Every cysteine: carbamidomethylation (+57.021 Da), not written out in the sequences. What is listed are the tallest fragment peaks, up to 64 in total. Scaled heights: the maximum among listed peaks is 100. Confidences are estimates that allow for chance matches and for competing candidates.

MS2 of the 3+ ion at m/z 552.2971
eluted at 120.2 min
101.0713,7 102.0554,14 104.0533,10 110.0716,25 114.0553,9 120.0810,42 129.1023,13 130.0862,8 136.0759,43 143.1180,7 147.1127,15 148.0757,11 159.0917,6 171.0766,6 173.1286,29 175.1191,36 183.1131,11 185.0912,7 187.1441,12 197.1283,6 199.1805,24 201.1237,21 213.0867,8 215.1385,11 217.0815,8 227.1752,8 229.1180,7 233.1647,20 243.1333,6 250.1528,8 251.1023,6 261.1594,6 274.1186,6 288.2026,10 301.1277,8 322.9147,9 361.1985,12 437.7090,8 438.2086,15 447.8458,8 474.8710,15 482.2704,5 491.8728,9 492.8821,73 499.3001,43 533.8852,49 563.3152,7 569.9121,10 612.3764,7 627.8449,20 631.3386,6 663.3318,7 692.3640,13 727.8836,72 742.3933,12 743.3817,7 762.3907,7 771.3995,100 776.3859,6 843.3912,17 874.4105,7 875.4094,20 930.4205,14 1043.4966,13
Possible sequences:
1. LSAEERDQ[+0.9840]LLPNLR [99%]
Modified residues: deamidation on Q8
Theoretical neutral mass: 1653.8686 Da
Error: +0.5 ppm
Share of listed intensity explained: 40%
Cleavages seen: 10 of 13
Protein match: Pterin-4-alpha-carbinolamine dehydratase (PCBD1, P61457)
Organism: Homo sapiens
Peak labels: 102.06 immonium E, 173.13 a2+, 175.12 y1+, 183.11 b2-H2O+, 201.12 b2+, 250.15 y4++, 288.20 y2+, 482.27 y4-NH3+, 499.30 y4+, 563.32 y9++, 612.38 y5+, 627.84 y10++, 692.36 y11++, 727.88 y12++, 762.39 y13-H2O++, 771.40 y13++, 930.42 b8+, 1043.50 b9+

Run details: The sample under study is from Homo sapiens. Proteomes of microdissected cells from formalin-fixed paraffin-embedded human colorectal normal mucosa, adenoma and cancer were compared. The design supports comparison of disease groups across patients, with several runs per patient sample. Proteolysis: trypsin. Fragmentation by HCD.